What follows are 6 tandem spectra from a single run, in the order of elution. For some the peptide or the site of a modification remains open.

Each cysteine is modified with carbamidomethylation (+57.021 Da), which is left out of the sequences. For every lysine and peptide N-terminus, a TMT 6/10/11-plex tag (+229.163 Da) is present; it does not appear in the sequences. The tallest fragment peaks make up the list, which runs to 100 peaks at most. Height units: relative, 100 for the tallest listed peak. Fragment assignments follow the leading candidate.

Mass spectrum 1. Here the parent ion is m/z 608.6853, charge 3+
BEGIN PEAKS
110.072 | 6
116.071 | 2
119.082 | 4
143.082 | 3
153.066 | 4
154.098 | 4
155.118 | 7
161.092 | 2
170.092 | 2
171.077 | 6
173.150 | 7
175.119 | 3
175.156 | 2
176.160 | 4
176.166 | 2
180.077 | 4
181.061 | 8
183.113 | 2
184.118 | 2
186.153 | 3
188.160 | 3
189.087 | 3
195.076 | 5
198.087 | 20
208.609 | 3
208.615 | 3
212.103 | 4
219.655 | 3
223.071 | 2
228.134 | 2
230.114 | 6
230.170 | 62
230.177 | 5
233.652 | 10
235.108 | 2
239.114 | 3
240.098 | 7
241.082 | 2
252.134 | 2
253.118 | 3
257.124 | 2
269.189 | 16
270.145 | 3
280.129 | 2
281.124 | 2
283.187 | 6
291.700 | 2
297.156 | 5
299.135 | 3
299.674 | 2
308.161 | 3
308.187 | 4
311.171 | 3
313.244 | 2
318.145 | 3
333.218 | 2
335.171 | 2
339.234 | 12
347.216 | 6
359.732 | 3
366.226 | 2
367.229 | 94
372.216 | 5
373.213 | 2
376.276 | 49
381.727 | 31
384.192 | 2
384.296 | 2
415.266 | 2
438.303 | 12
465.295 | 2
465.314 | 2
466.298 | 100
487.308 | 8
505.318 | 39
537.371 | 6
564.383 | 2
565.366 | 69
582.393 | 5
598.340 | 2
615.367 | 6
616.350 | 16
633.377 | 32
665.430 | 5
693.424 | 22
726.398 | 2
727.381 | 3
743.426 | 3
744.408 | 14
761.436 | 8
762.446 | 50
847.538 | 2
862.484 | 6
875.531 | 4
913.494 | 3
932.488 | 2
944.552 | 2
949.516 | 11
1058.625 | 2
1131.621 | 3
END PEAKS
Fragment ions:
- 110.072: imm(H)
- 155.118: internal-S[Dehydrated]I-CO
- 161.092: internal-ST-CO
- 170.092: internal-QS[Dehydrated]-CO
- 171.077: internal-ST-H2O
- 180.077: internal-QS[Dehydrated]-H2O
- 183.113: internal-S[Dehydrated]I
- 184.118: b1^2
- 189.087: internal-ST
- 198.087: internal-QS[Dehydrated]
- 212.103: internal-TQ-H2O
- 228.134: internal-VQ
- 230.114: internal-TQ
- 230.170: whole tag
- 233.652: b2^2
- 252.134: internal-S[Dehydrated]IS-H2O
- 257.124: internal-QQ
- 270.145: internal-S[Dehydrated]IS
- 283.187: b3^2
- 297.156: internal-VQS[Dehydrated]
- 308.187: y3-H2O^2
- 311.171: internal-QS[Dehydrated]I
- 339.234: a1
- 347.216: b4^2
- 367.229: b1
- 372.216: y4-H2O^2
- 373.213: b5-NH3^2
- 376.276: y1
- 381.727: b5^2
- 438.303: a2
- 466.298: b2
- 487.308: y2-H2O
- 505.318: y2
- 537.371: a3
- 565.366: b3
- 615.367: y3-H2O
- 616.350: y3-NH3
- 633.377: y3
- 665.430: a4
- 693.424: b4
- 743.426: y4-H2O
- 744.408: y4-NH3
- 761.436: y4
- 762.446: b5
- 847.538: a6
- 862.484: y5
- 875.531: b6
- 932.488: y6-NH3
- 944.552: b7-H2O
- 949.516: y6
- 1131.621: y8
Best candidate: HVVQS[Dehydrated]ISTQQEK (very likely)
Cleavages seen: 11 of 11

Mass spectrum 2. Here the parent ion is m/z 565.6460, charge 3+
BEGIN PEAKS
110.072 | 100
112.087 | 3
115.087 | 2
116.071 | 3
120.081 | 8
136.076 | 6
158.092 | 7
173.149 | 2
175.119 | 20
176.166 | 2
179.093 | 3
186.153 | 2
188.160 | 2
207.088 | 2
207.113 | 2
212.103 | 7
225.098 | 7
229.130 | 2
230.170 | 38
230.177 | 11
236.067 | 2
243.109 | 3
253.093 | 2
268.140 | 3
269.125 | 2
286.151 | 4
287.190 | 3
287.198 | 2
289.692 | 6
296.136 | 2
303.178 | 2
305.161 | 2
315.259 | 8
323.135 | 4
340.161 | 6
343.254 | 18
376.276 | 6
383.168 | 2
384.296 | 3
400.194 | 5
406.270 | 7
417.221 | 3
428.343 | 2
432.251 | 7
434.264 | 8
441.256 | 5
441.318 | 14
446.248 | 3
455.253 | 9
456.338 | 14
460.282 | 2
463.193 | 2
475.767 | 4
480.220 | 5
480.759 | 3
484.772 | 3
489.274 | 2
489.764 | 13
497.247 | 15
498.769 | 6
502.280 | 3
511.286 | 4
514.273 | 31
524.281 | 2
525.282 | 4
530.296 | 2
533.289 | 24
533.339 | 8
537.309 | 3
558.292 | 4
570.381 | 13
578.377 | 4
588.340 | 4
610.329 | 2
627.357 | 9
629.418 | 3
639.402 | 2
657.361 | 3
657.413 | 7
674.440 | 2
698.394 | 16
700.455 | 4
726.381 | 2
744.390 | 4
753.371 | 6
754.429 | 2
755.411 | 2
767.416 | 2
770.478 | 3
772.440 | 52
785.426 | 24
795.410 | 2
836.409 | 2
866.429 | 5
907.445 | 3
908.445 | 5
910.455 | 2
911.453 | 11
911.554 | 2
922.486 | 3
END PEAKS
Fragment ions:
- 110.072: imm(H)
- 112.087: imm(R-NH3)
- 158.092: y1-NH3
- 175.119: y1
- 207.088: internal-HS-H2O
- 212.103: internal-PN
- 225.098: internal-HS
- 230.170: whole tag
- 243.109: internal-NQ
- 253.093: internal-DH
- 286.151: y2-NH3
- 296.136: internal-HSA
- 303.178: y2
- 315.259: a1
- 340.161: internal-PNQ
- 343.254: b1
- 400.194: y3-NH3
- 417.221: y3
- 428.343: a2
- 446.248: b6-H2O^2
- 455.253: b6^2
- 456.338: b2
- 489.764: b7-H2O^2
- 497.247: y4-NH3
- 498.769: b7^2
- 514.273: y4
- 525.282: b8-H2O^2
- 570.381: b3
- 610.329: y5-NH3
- 627.357: y5
- 629.418: a4
- 639.402: b4-H2O
- 657.413: b4
- 698.394: y6
- 754.429: b5-H2O
- 755.411: b5-NH3
- 767.416: y7-H2O
- 772.440: b5
- 785.426: y7
- 922.486: y8
Best candidate: LLNSDHSALPNQR picked at isotope +1 (near certain)
Cleavages seen: 12 of 12

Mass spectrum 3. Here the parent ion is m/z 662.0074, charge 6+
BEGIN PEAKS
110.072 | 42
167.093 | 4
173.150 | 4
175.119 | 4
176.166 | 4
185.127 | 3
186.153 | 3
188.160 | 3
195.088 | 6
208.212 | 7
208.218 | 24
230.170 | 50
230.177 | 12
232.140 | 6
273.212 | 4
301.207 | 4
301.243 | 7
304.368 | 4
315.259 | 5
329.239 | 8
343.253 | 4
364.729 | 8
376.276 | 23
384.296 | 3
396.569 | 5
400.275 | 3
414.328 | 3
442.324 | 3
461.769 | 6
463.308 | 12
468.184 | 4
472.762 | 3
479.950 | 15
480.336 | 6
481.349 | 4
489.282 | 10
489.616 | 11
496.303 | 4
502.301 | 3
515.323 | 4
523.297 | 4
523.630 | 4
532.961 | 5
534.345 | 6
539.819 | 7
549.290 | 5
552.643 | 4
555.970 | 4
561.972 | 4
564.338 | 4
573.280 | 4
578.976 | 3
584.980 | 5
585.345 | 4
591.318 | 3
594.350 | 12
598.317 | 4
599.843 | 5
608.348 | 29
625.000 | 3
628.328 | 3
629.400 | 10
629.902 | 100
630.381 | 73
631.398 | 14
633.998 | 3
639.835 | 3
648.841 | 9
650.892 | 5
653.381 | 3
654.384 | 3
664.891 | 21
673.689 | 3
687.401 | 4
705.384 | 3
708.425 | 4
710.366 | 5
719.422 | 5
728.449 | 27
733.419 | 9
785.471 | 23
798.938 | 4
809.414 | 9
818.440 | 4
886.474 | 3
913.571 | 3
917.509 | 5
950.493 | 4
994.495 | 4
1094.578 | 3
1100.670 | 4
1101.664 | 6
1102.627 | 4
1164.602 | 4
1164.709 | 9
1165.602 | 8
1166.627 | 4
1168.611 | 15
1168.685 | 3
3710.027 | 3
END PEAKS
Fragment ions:
- 110.072: imm(H)
- 230.170: whole tag
- 364.729: y5^2
- 376.276: y1
- 461.769: y7^2
- 463.308: y2
- 489.282: b8^3
- 489.616: b8^3 13C
- 496.303: b4^2
- 532.961: b9^3
- 534.345: y3
- 539.819: b5^2
- 561.972: b10^3
- 598.317: y10^2
- 608.348: b6^2
- 631.398: y4
- 633.998: b12^3
- 639.835: y11-H2O^2
- 648.841: y11^2
- 664.891: b7^2
- 705.384: y12^2
- 710.366: b14^3
- 728.449: y5
- 733.419: b8^2
- 785.471: y6
- 798.938: b9^2
- 950.493: b12^2
- 1094.578: y9
Best candidate: KFEQSHLHMSSETQANNELTTN[Deamidated]GHGPPASK picked at isotope +1 (very likely)
Cleavages seen: 20 of 29

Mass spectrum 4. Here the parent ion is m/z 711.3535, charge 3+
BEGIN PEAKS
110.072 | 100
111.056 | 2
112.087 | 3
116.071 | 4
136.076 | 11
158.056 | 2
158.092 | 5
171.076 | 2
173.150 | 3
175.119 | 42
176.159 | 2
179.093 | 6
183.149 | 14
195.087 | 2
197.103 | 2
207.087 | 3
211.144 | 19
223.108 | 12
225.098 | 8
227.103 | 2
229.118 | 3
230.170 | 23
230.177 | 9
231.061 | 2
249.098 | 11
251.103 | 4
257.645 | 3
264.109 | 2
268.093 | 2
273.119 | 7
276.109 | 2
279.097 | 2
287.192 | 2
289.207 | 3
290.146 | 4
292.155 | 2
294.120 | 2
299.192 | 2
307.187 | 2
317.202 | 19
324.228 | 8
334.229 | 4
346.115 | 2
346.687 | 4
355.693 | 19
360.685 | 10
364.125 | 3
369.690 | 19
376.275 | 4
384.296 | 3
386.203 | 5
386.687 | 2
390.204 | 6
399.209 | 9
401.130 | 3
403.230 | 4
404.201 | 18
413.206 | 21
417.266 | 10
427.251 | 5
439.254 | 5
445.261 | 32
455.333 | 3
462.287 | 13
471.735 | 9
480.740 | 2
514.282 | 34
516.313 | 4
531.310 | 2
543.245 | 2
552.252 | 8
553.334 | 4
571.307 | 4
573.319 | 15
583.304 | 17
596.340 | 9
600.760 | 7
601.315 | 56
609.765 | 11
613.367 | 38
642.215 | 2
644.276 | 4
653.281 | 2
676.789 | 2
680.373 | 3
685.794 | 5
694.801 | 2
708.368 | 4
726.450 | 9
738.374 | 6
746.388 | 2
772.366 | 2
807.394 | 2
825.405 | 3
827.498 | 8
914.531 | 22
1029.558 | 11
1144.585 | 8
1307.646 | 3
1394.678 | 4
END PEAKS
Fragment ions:
- 110.072: imm(H)
- 112.087: imm(R-NH3)
- 136.076: imm(Y)
- 158.092: y1-NH3
- 175.119: y1
- 183.149: internal-LP-CO
- 197.103: internal-SH-CO
- 207.087: internal-SH-H2O
- 211.144: internal-LP
- 223.108: internal-SY-CO
- 225.098: internal-SH
- 229.118: internal-ID
- 230.170: whole tag
- 231.061: internal-DD
- 251.103: internal-SY
- 273.119: y2-NH3
- 276.109: internal-S[Dehydrated]SH-H2O
- 279.097: internal-YD
- 289.207: a1
- 290.146: y2
- 294.120: internal-S[Dehydrated]SH
- 307.187: y5^2
- 317.202: b1
- 324.228: internal-LPL
- 360.685: b5-H2O^2
- 369.690: b5^2
- 386.203: y3-NH3
- 403.230: y3
- 404.201: b6-H2O^2
- 413.206: b6^2
- 417.266: a2
- 427.251: b2-H2O
- 439.254: internal-PLID
- 445.261: b2
- 514.282: b3
- 516.313: y4
- 543.245: b8-H2O^2
- 552.252: b8^2
- 573.319: a4
- 583.304: b4-H2O
- 596.340: y5-NH3
- 600.760: b9-H2O^2
- 601.315: b4
- 609.765: b9^2
- 613.367: y5
- 644.276: b10-H2O^2
- 653.281: b10^2
- 694.801: b11-H2O^2
- 726.450: y6
- 738.374: b5
- 807.394: b6-H2O
- 825.405: b6
- 827.498: y7
- 914.531: y8
- 1029.558: y9
- 1144.585: y10
- 1307.646: y11
- 1394.678: y12
Best candidate: SQS[Dehydrated]SHSYDDSTLPLIDR (likely); alternatively SQSS[Dehydrated]HSYDDSTLPLIDR (long shot)

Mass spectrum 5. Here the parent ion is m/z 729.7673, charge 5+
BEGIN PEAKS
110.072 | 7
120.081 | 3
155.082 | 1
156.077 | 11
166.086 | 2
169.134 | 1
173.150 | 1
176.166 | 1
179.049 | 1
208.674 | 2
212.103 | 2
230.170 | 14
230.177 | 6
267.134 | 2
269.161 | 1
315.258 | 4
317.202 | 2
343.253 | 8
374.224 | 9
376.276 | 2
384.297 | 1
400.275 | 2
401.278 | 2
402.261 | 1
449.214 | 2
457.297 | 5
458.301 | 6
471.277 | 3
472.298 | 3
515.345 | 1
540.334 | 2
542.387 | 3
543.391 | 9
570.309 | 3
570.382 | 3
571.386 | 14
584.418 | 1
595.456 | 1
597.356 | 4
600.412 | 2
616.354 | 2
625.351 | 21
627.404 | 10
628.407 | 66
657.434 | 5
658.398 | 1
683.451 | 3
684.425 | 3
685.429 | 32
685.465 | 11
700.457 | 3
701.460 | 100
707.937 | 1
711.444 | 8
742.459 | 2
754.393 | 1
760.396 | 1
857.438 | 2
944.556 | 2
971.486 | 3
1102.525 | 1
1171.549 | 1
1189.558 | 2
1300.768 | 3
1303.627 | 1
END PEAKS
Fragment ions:
- 120.081: imm(F)
- 230.170: whole tag
- 315.258: a1
- 343.253: b1
- 376.276: y1
Best candidate: LPSGSEPRARAFCEAGADGEQGDPSPADTIK (toss-up)

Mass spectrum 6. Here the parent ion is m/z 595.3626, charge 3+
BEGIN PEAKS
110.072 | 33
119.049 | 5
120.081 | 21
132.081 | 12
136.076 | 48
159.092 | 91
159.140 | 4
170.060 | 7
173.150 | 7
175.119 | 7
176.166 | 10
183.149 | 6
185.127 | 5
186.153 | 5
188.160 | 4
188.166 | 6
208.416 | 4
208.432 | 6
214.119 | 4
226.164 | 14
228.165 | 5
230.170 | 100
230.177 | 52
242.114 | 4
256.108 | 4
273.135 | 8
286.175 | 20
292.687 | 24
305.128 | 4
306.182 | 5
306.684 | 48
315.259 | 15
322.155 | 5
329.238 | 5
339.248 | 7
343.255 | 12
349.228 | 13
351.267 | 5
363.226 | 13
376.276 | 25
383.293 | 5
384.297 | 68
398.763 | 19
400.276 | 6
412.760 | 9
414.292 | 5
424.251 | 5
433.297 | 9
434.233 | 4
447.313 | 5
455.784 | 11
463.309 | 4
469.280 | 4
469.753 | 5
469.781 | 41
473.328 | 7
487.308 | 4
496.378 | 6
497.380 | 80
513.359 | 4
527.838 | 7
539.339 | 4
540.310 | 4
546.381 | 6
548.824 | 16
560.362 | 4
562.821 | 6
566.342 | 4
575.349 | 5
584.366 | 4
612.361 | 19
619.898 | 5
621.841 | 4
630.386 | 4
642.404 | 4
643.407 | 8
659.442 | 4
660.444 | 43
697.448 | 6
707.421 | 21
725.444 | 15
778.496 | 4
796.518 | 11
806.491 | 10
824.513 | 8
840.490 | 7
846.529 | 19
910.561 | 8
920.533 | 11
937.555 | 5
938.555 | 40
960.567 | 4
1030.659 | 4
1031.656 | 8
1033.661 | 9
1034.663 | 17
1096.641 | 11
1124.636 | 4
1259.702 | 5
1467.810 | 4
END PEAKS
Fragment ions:
- 230.170: whole tag
- 376.276: y1
- 400.276: b2
- 487.308: a3
- 584.366: a4
- 612.361: b4
- 796.518: a6
- 806.491: b6-H2O
- 824.513: b6
- 910.561: a7
- 920.533: b7-H2O
- 938.555: b7
Best candidate: GIDPVINQIIDK picked at isotope +1 (long shot); alternatively GIDPIVNQIIDK picked at isotope +1 (long shot)

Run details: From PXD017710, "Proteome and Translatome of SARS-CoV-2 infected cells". This sample is of Homo sapiens origin. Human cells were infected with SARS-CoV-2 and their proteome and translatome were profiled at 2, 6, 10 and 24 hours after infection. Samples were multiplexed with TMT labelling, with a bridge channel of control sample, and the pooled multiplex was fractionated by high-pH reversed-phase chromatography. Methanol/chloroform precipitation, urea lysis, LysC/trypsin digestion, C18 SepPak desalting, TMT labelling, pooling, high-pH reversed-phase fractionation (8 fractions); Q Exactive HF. The peptides result from digestion with trypsin. The mass spectrometer used was Q Exactive HF, with HCD as the fragmentation method.